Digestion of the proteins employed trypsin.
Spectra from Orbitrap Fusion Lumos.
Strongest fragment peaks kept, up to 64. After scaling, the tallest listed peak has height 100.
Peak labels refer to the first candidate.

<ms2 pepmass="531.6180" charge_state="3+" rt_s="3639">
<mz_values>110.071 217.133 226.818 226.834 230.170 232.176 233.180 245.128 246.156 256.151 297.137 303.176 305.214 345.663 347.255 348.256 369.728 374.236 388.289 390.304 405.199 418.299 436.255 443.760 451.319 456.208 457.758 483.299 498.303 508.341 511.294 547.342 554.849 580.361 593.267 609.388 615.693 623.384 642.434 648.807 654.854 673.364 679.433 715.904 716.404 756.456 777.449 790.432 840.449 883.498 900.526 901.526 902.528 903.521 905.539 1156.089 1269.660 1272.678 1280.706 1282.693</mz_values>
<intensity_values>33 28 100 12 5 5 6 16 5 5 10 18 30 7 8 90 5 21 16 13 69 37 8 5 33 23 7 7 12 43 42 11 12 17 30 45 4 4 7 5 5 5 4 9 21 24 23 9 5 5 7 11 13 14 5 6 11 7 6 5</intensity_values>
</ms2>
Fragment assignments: 451.319 (y_1 +K(+304.21)), 508.341 (y_2 +G), 609.388 (y_3 +T), 756.456 (y_4 +F), 903.521 (y_5 +F), 456.208 (b_1 +(+304.21)-C(+47.98)), 593.267 (b_2 +H), 297.137 (b_2++), 345.663 (b_3++ +P), 369.728 (y_4-H2O++), 110.071 (imm. H), 305.214 (whole tag)
Candidates, best first:
1. (+304.21)-C(+47.98)HPFFTGK(+304.21) | probable, 90%
Modifications: a TMTpro tag on the N-terminus, trioxidation on C1 and a TMTpro tag on K8
Chemical formula: C60[13C]14H111N13[15N]4O19S
Error: +0.5 ppm
Explained intensity: 28%
Cleavages seen: 7 of 7
Precursor neutral mass: 1591.832 Da
Order taken from the database: none